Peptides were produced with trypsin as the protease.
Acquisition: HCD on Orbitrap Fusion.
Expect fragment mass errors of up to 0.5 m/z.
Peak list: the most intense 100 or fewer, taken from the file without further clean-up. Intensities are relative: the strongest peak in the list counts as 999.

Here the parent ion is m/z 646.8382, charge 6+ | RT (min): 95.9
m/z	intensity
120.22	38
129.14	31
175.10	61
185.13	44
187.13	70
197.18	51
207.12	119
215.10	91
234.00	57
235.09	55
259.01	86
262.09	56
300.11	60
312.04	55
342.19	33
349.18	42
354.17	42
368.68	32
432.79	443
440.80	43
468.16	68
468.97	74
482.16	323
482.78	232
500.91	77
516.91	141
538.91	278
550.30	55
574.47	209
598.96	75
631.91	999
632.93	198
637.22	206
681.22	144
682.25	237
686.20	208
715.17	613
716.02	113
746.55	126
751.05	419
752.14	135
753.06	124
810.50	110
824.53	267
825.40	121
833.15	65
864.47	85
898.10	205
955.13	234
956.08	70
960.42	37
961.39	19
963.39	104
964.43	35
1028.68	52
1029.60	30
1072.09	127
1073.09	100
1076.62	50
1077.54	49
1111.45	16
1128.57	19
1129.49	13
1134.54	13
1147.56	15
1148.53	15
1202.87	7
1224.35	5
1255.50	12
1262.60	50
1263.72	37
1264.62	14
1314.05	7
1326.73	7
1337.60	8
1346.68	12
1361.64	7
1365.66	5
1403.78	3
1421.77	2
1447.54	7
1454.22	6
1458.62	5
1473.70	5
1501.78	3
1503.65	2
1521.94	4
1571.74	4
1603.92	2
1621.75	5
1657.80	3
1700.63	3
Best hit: SGLRHAIEVLADVEEISFNFFHSEDVVRHPVVAR isolated at M+1, 85%
Elemental formula: C174H268N50O51; Calculated monoisotopic mass: 3873.9915 Da; Precursor neutral mass: 3874.986 Da (M+1 peak); Stretches of unproven order: S1-E8, A11-D12, S23-D25, V26-A33
Explained peaks: 175.10 y1, 516.91 y9 2+, 682.25 y12 2+, 751.05 y13 2+, 824.53 y14 2+, 898.10 y15 2+, 955.13 y16 2+, 1028.68 y17 2+, 686.20 y17 3+, 1072.09 y18 2+, 715.17 y18 3+, 864.47 b8, 432.79 b8 2+, 963.39 b9, 482.16 b9 2+, 1076.62 b10, 538.91 b10 2+, 1262.60 b12, 631.91 b12 2+, 681.22 b13 2+, 810.50 b15 2+, 574.47 b11 2+ or y10 2+, 120.22 F immonium, 964.43 b9 isotope, 1263.72 b12 isotope